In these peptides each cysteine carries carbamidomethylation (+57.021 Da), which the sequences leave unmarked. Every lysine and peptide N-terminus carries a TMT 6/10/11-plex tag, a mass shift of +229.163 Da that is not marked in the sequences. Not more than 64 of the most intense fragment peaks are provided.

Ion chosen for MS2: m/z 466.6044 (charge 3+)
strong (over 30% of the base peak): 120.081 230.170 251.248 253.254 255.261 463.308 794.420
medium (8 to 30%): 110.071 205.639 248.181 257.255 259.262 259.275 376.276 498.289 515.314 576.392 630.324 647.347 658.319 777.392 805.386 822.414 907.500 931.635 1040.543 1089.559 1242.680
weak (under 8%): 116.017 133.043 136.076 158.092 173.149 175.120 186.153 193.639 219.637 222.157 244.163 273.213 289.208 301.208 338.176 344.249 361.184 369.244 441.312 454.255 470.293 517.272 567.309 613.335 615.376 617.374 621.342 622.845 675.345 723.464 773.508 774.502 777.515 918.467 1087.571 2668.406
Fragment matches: 376.276 y1 +K, 463.308 y2 +S, 576.392 y3 +L, 723.464 y4 +F, 193.639 b1^2 +R, 515.314 b2 +E, 675.345 b3 +C, 338.176 b3^2, 822.414 b4 +F, 498.289 b2-NH3, 658.319 b3-NH3, 805.386 b4-NH3, 918.467 b5-NH3, 647.347 a3, 794.420 a4, 120.081 imm. F, 133.043 imm. C(cam), 230.170 whole tag
Proposed sequence: RECFLSK
P(correct): 0.99
PTMs: only the fixed ones
Formula: C56[13C]8H106N14[15N]2O16S
Monoisotopic mass: 1396.7903 Da
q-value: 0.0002
Order taken from the database: none

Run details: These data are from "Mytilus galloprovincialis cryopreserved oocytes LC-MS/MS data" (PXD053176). The sample was taken from Mytilus galloprovincialis. The sample: material: oocytes; multiplexed conditions: seawater control, DMSO 1.5 M, ethylene glycol 1.5 M, each cryoprotectant with flash freezing or monitored slow freezing; fraction: 6. Digest: trypsin. These spectra were measured on LTQ Orbitrap Elite.